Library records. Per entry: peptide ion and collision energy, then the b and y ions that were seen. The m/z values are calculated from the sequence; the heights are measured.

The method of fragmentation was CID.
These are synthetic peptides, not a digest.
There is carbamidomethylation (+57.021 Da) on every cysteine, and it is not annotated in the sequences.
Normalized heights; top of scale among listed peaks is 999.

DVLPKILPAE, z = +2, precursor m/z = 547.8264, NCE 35
215.10 | 390 b2
219.10 | 30 y2
316.15 | 529 y3
328.19 | 360 b3
384.24 | 80 y7 2+
425.24 | 20 b4
429.23 | 60 y4
438.78 | 60 b8 2+
440.78 | 749 y8 2+
474.30 | 60 b9 2+
666.42 | 60 b6
670.41 | 20 y6
767.47 | 999 y7
779.50 | 669 b7
880.55 | 380 y8
947.59 | 180 b9

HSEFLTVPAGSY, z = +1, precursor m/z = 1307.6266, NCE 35
494.22 | 100 y5
501.21 | 30 b4
593.29 | 30 y6
614.29 | 90 b5
715.34 | 90 b6
807.42 | 10 y8
814.41 | 999 b7
911.46 | 10 b8
954.49 | 30 y9
982.50 | 70 b9
1039.52 | 40 b10
1126.55 | 130 b11

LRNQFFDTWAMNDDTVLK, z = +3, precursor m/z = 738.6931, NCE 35
230.66 | 24 y4 2+
256.65 | 24 b4 2+
260.20 | 83 y2
270.19 | 24 b2
288.17 | 36 y5 2+
330.18 | 36 b5 2+
345.69 | 24 y6 2+
359.27 | 71 y3
384.24 | 12 b3
402.71 | 24 y7 2+
403.72 | 48 b6 2+
460.31 | 119 y4
461.23 | 71 b7 2+
468.23 | 107 y8 2+
503.75 | 107 y9 2+
511.76 | 71 b8 2+
512.29 | 71 b4
575.34 | 83 y5
596.79 | 999 y10 2+
604.80 | 404 b9 2+
640.31 | 511 b10 2+
647.31 | 226 y11 2+
659.36 | 119 b5
690.37 | 226 y6
704.82 | 95 y12 2+
705.83 | 571 b11 2+
762.86 | 119 b12 2+
778.36 | 83 y13 2+
804.41 | 404 y7
806.43 | 143 b6
820.37 | 143 b13 2+
851.89 | 48 y14 2+
877.88 | 95 b14 2+
915.92 | 36 y15 2+
921.46 | 119 b7
928.41 | 107 b15 2+
935.45 | 642 y8
972.94 | 36 y16 2+
977.94 | 226 b16 2+
1006.49 | 535 y9
1022.51 | 143 b8
1034.48 | 452 b17 2+
1050.99 | 48 y17 2+
1192.57 | 238 y10
1208.58 | 59 b9
1279.62 | 59 b10
1293.61 | 24 y11
1408.64 | 24 y12

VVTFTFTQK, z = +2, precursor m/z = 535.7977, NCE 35
199.14 | 250 b2
300.19 | 80 b3
376.22 | 50 y3
436.73 | 180 y7 2+
447.26 | 20 b4
486.26 | 20 y8 2+
523.29 | 80 y4
548.31 | 20 b5
624.34 | 150 y5
695.38 | 30 b6
771.40 | 170 y6
872.45 | 999 y7
924.48 | 20 b8
971.52 | 20 y8

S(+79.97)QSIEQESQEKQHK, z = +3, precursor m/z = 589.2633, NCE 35
296.06 | 100 b2
383.10 | 40 b3
399.22 | 10 y6 2+
442.73 | 80 y7 2+
496.18 | 20 b4
507.25 | 30 y8 2+
540.33 | 40 y4
571.28 | 160 y9 2+
625.22 | 30 b5
635.80 | 500 y10 2+
692.35 | 260 y11 2+
735.86 | 999 y12 2+
810.34 | 30 b13 2+

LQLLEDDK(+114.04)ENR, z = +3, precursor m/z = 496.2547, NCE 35
175.12 | 10 y1
242.15 | 220 b2
289.16 | 40 y2
330.67 | 60 y4 2+
355.23 | 60 b3
388.19 | 70 y5 2+
418.20 | 60 y3
445.70 | 70 y6 2+
468.32 | 20 b4
510.22 | 60 y7 2+
566.77 | 200 y8 2+
597.36 | 20 b5
623.31 | 999 y9 2+
660.34 | 20 y4
687.34 | 120 y10 2+
712.39 | 20 b6
775.37 | 10 y5
827.41 | 10 b7
890.40 | 20 y6
1019.44 | 20 y7

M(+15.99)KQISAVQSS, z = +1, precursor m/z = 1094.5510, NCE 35
404.20 | 30 b3
491.25 | 10 y5
517.28 | 150 b4
578.28 | 30 y6
604.31 | 80 b5
675.35 | 260 b6
691.36 | 70 y7
774.42 | 999 b7
819.42 | 90 y8
902.48 | 709 b8
947.52 | 20 y9
989.51 | 609 b9